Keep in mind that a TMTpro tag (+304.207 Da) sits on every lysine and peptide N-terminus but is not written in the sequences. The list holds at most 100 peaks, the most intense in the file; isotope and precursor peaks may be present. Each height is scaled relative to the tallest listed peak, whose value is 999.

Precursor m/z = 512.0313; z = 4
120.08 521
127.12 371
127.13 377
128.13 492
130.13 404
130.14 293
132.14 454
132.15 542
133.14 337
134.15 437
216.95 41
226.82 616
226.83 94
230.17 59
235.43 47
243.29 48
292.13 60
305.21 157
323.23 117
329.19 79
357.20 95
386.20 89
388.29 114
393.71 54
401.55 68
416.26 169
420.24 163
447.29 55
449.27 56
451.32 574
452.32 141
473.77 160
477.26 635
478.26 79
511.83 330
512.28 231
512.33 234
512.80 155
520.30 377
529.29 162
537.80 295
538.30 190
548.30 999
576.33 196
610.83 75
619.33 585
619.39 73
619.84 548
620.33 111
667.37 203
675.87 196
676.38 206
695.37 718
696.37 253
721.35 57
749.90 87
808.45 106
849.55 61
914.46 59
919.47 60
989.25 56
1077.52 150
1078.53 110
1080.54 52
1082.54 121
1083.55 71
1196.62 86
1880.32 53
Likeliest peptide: DGAFLYQDSHRK [firm, 99%]
Chemical formula: C79[13C]14H143N21[15N]4O26
Calculated mass: 2044.0987 Da
Bond coverage: 9 of 11
Source protein: Uncharacterized protein (Bd0086, Q6MRJ3)
Protein's organism: Bdellovibrio bacteriovorus
Residues the ladder does not order: S9-R11
Explained peaks: 120.08 immonium F, 127.12 tag reporter, 127.13 tag reporter, 128.13 tag reporter, 130.13 tag reporter, 130.14 tag reporter, 132.14 tag reporter, 132.15 tag reporter, 133.14 tag reporter, 134.15 tag reporter, 292.13 int(YQ), 305.21 cleaved tag, 416.26 y4^2, 420.24 b1, 449.27 a2, 451.32 y1, 452.32 y1 13C, 473.77 y5^2, 477.26 b2, 478.26 b2 13C, 520.30 a3, 529.29 y6-NH3^2, 537.80 y6^2, 538.30 y6^2 13C, 548.30 b3, 619.33 y7^2, 619.84 y7^2 13C, 620.33 y7^2 13C2, 667.37 a4, 675.87 y8^2, 676.38 y8^2 13C, 695.37 b4, 696.37 b4 13C, 808.45 b5, 1082.54 b7-NH3, 1083.55 b7-NH3 13C

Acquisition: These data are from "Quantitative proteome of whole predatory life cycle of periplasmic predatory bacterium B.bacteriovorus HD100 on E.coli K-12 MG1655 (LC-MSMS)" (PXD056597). The sample was obtained from Bdellovibrio bacteriovorus HD100. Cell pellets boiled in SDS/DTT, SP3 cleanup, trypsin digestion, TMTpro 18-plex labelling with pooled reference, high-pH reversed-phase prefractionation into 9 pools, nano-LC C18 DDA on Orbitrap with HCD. Sample details: strain: HD100 and K-12 MG1655; material: cell pellet; genotype: wild type; medium: Ca/HEPES buffer. Cleavage enzyme: trypsin. Analysis was carried out on Orbitrap Fusion Lumos.